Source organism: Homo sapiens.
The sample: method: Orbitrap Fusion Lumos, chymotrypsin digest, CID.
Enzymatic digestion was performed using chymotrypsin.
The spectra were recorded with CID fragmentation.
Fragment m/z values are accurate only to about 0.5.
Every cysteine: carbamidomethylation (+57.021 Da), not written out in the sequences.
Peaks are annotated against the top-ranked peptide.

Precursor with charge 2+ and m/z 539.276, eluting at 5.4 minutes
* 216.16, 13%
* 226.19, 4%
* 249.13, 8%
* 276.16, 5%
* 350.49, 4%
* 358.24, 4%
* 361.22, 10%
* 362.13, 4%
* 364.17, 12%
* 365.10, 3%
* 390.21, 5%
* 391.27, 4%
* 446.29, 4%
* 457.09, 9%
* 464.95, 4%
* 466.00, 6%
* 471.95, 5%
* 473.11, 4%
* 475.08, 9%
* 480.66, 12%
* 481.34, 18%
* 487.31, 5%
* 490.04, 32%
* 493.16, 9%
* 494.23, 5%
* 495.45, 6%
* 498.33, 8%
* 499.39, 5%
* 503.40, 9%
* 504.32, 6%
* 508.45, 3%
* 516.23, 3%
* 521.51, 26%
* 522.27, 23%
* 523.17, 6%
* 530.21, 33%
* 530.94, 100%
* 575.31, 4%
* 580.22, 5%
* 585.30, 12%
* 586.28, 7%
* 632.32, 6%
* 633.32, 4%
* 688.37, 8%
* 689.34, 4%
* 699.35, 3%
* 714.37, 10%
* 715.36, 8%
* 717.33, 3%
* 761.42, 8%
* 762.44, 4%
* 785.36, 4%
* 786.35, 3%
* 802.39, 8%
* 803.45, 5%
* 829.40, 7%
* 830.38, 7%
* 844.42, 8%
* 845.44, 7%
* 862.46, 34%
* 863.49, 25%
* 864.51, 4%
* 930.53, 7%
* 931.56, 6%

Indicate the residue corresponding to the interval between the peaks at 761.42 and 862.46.
A residue mass of 101.05, that of threonine (T), matches the observed gap of 101.04.

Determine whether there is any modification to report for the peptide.
No, there is none to report.

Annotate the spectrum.
276.16 is y2 +KE | 390.21 is y3 +N | 503.40 is y4 +L | 632.32 is y5 +E | 761.42 is y6 +E | 862.46 is y7 +T | 216.16 is b2 +SK | 446.29 is b4 +TE | 575.31 is b5 +E | 688.37 is b6 +L | 802.39 is b7 +N | 930.53 is b8 +K | 844.42 is y7-H2O | 785.36 is b7-NH3 | 530.21 is precursor-H2O^2 | 689.34 is b6+i | 762.44 is y6+i | 803.45 is b7+i

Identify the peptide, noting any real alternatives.
SKTEELNKE
Est. probability: 0.99

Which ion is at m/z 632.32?
At m/z 632.32 the ion is y5, which denotes the last 5 residues (ELNKE), charge 1+.

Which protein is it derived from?
Keratin, type I cytoskeletal 15 (KRT15, P19012), residues 299 to 307; the same sequence is also encoded elsewhere (other genes: 1).

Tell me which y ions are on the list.
y2, y3, y4, y5, y6 and y7.

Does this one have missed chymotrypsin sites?
Yes, 1: after L6.